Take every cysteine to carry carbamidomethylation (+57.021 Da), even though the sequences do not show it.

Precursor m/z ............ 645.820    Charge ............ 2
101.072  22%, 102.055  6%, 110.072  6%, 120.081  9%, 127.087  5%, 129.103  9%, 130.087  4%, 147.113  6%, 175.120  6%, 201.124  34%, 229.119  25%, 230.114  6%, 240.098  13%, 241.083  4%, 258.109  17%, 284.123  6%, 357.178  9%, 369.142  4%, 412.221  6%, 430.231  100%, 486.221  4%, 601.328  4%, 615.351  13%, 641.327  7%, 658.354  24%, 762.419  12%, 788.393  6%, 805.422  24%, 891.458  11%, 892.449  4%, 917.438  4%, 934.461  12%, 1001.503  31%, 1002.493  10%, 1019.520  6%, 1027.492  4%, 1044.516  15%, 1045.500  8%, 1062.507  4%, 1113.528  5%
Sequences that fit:
  VEQEFGK(+43.01)PGEK [good]
Molecular formula: C56H87N15O20
Theoretical neutral mass: 1289.6252 Da
Bonds covered: 7 of 10
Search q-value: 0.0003
Protein match: Isoleucine--tRNA ligase (ileS, A0A7H8U9I7)
Residues: 106-116
Annotation:
101.072  22% (immonium Q), 102.055  6% (immonium E), 110.072  6% (unknown), 120.081  9% (immonium F), 127.087  5% (unknown), 129.103  9% (y_1-H2O), 130.087  4% (y_1-NH3), 147.113  6% (y_1), 175.120  6% (unknown), 201.124  34% (a_2), 229.119  25% (b_2), 230.114  6% (int(EQ-CO)), 240.098  13% (int(EQ-H2O)), 241.083  4% (unknown), 258.109  17% (int(EQ)), 284.123  6% (int(PGE)), 357.178  9% (b_3), 369.142  4% (unknown), 412.221  6% (y_4-H2O), 430.231  100% (y_4), 486.221  4% (b_4), 601.328  4% (y_5), 615.351  13% (unknown), 641.327  7% (y_6-NH3), 658.354  24% (y_6), 762.419  12% (unknown), 788.393  6% (y_7-NH3), 805.422  24% (y_7), 891.458  11% (unknown), 892.449  4% (unknown), 917.438  4% (y_8-NH3), 934.461  12% (y_8), 1001.503  31% (unknown), 1002.493  10% (unknown), 1019.520  6% (unknown), 1027.492  4% (unknown), 1044.516  15% (y_9-H2O), 1045.500  8% (y_9-NH3), 1062.507  4% (unknown), 1113.528  5% (unknown)

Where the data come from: Taxonomy: Enterobacter cloacae. Sample details: strain: ATCC 23355; material: cell lysate; extract: streptavidin enrichment of click-labelled proteins. Peptides were produced with trypsin as the protease. Tandem mass spectra were obtained on Q Exactive Plus. The peak lists were processed by MaxQuant, which moves fragments of known charge to their 1+ m/z.